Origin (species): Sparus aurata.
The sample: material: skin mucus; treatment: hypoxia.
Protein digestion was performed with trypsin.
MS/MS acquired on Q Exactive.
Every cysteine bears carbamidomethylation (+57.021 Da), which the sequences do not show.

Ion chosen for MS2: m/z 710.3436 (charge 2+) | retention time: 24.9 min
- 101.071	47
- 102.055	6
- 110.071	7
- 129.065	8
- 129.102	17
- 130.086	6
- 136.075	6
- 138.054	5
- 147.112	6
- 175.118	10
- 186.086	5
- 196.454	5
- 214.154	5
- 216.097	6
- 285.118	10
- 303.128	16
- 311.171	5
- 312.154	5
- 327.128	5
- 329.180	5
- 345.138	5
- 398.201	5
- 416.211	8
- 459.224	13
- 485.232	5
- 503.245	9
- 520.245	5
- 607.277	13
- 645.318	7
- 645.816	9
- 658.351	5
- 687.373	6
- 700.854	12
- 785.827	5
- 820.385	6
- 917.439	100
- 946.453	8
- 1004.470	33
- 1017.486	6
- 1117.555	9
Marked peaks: 101.071: imm(Q); 175.118: y_1; 216.097: SQ internal; 285.118: b_3-H2O; 303.128: b_3; 311.171: PGGV internal; 329.180: SQL internal; 398.201: b_4-H2O; 416.211: b_4; 459.224: y_11²⁺; 485.232: b_5-H2O; 503.245: b_5; 520.245: y_6; 607.277: y_7; 820.385: y_10; 917.439: y_11; 1004.470: y_12; 1117.555: y_13
Shortlist:
1. SSQLSPGGVSSGSGGR (fairly high, 90%)
Modifications: none | Formula: C55H94N20O24 | Calculated monoisotopic mass: 1418.6750 Da | Precursor error: -1.6 ppm | Explained intensity: 67% | Organism: Sparus aurata | Measured neutral mass: 1418.673 Da